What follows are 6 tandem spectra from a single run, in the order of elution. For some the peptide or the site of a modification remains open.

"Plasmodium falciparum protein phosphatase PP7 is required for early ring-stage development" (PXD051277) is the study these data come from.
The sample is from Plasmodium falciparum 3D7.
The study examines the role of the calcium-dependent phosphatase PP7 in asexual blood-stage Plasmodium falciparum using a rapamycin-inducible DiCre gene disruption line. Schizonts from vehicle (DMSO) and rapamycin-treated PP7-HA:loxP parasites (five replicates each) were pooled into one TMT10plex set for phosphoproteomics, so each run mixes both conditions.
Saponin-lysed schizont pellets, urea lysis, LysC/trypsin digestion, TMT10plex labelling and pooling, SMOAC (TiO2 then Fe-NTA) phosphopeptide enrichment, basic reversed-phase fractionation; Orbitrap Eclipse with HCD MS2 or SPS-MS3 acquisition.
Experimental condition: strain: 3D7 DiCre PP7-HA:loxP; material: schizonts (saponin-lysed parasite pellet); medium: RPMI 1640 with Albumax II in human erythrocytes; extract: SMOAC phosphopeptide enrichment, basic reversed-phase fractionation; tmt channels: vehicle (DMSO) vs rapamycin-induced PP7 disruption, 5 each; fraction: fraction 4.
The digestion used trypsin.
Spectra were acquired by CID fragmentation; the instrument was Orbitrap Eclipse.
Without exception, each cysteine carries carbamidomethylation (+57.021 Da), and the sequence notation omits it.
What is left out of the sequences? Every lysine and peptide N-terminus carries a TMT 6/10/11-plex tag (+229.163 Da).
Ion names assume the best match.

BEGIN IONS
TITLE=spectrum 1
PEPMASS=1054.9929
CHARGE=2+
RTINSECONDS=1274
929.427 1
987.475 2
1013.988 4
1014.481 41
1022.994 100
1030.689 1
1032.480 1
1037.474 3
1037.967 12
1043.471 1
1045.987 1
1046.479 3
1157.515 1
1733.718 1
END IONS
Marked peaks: 1022.994: prec-CH4SO++; 1046.479: prec-NH3++; 1157.515: b8; 1733.718: b13; 1045.987: prec-H2O++; 1043.471: b7; 929.427: b6
Candidate sequences:
#1 ENNNNNNNSNNM(ox)NK (confidence 90%)
Molecular formula: C75[13C]8H135N27[15N]2O33S | Protein: Uncharacterized protein (PF3D7_1014900, Q8IJP6) | Taxon: Plasmodium falciparum | Order taken from the database: E1-N6, S9-N13

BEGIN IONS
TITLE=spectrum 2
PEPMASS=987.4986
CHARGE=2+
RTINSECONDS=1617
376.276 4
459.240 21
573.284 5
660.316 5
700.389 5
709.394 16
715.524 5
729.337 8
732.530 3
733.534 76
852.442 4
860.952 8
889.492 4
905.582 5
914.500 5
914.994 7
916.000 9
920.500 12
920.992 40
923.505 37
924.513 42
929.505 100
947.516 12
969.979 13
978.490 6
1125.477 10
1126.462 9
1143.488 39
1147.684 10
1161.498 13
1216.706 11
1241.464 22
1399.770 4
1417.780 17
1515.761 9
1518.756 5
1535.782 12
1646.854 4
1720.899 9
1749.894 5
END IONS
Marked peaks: 733.534: y2; 1143.488: b9-H3PO4; 1241.464: b9; 459.240: b2; 1417.780: y9-H3PO4; 709.394: y9-H3PO4++; 1216.706: y7-H3PO4; 1147.684: y6; 1515.761: y9; 729.337: b5-H3PO4; 978.490: prec-H2O++; 660.316: b4; 573.284: b3; 905.582: y4; 715.524: y2-H2O; 376.276: y1
Candidate sequences:
#1 NDNSS(ph)NQGDKK (confidence 98%)
Molecular formula: C69[13C]12H136N20[15N]3O31P | Protein: Uncharacterized protein (PF3D7_0706500, C0H4L6) | Taxon: Plasmodium falciparum | Order taken from the database: N1-D2, N6-Q7, G8-D9

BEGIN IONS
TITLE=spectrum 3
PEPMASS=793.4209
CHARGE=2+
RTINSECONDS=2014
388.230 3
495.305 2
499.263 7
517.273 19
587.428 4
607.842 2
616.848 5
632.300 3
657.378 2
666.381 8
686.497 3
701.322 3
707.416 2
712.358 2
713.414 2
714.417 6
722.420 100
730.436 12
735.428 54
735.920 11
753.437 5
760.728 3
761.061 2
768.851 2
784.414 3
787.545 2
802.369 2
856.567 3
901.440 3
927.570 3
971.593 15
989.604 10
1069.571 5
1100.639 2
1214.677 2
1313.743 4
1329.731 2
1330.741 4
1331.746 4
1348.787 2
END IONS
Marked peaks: 517.273: y4; 971.593: b5-H3PO4; 499.263: y4-H2O; 1069.571: b5; 587.428: b1; 1313.743: b8-H3PO4; 632.300: y5; 856.567: b4-H3PO4; 901.440: y8-H3PO4; 784.414: prec-H2O++; 388.230: y3; 701.322: y6-H3PO4; 686.497: b2; 607.842: b7-H3PO4++; 1100.639: b6-H3PO4; 787.545: b3; 802.369: y7-H3PO4; 657.378: b8-H3PO4++; 1214.677: b7-H3PO4
Candidate sequences:
#1 KVTS(ph)DENVR (confidence 99%)
Molecular formula: C58[13C]8H115N16[15N]2O24P | Protein: RanBD1 domain-containing protein (PF3D7_0404300, Q8I1Y6) | Taxon: Plasmodium falciparum | Order taken from the database: N7-R9

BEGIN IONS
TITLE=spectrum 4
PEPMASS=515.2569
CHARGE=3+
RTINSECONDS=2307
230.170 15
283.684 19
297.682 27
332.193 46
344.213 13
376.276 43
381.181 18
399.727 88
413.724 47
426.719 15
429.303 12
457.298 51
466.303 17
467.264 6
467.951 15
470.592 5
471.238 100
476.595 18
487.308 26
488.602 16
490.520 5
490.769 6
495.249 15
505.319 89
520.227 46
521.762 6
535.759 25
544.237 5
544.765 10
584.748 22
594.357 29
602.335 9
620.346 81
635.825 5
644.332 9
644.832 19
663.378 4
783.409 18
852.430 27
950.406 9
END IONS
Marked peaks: 471.238: b6-H3PO4++; 505.319: y2; 620.346: y3; 457.298: b2; 413.724: b5-H3PO4++; 520.227: b6++; 332.193: b4-H3PO4++; 376.276: y1; 594.357: b3; 852.430: y5-H3PO4; 297.682: b3++; 487.308: y2-H2O; 535.759: b7-H3PO4++; 584.748: b7++; 381.181: b4++; 783.409: y4; 495.249: y6-H3PO4++; 230.170: whole tag; 426.719: y5-H3PO4++; 344.213: b1; 429.303: a2; 950.406: y5; 602.335: y3-H2O; 544.237: y6++; 663.378: b4-H3PO4
Candidate sequences:
#1 NIHS(ph)YDEK (confidence 99%)
Molecular formula: C59[13C]8H105N14[15N]2O23P | Protein: Guanylate cyclase alpha (GCalpha, Q8IHY1) | Taxon: Plasmodium falciparum | Order taken from the database: none

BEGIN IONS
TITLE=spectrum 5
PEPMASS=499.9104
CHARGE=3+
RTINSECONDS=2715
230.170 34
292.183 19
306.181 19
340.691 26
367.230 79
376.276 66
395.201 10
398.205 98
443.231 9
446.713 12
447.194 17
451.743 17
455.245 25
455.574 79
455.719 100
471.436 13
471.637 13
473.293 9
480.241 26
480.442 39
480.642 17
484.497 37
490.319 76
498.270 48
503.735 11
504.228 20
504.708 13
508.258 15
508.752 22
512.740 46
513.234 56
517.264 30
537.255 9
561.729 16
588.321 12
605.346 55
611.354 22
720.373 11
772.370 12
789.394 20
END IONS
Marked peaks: 455.719: b6-H3PO4++; 398.205: b5-H3PO4++; 367.230: b1; 490.319: y2; 376.276: y1; 605.346: y3; 498.270: b2; 512.740: b7-H3PO4++; 230.170: whole tag; 517.264: y7-H3PO4++; 340.691: b4-H3PO4++; 611.354: b3; 789.394: y5-H3PO4; 306.181: b3++; 447.194: b5++; 451.743: y6-H3PO4++; 561.729: b7++; 504.708: b6++; 588.321: y3-NH3; 720.373: y4; 395.201: y5-H3PO4++; 473.293: y2-NH3
Candidate sequences:
#1 HMLS(ph)DDNK (confidence 99%)
Molecular formula: C54[13C]8H103N14[15N]2O22PS | Protein: Uncharacterized protein (PF3D7_1457900, Q8IKQ1) | Taxon: Plasmodium falciparum | Order taken from the database: none

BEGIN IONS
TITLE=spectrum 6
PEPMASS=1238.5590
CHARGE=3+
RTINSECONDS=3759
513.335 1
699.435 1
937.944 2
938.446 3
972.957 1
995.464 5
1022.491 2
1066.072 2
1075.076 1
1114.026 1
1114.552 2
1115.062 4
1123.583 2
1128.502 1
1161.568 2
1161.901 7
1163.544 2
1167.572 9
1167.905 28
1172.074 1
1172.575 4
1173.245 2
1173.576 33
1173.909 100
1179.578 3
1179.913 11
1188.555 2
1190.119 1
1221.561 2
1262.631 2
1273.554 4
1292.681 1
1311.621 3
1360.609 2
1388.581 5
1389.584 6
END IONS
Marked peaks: 1389.584: b10 isotope; 995.464: b7; 1388.581: b10; 1273.554: b9; 1115.062: y15-H3PO4++ isotope; 1172.575: y16-H3PO4++ isotope; 938.446: b12++ isotope; 1163.544: y15++; 1114.552: y15-H3PO4++; 937.944: b12++; 1172.074: y16-H3PO4++; 1292.681: y9; 513.335: y2; 699.435: y4
Candidate sequences:
#1 SYQGSQDYDDKES(ph)VNS(ph)SSQQYSVHK (confidence 60%)
#2 SYQGSQDYDDKESVNS(ph)SS(ph)QQYSVHK (confidence 5%)
#3 SYQGSQDYDDKESVNSS(ph)S(ph)QQYSVHK (confidence 5%)
#4 SYQGSQDYDDKES(ph)VNSSS(ph)QQYSVHK (confidence 5%)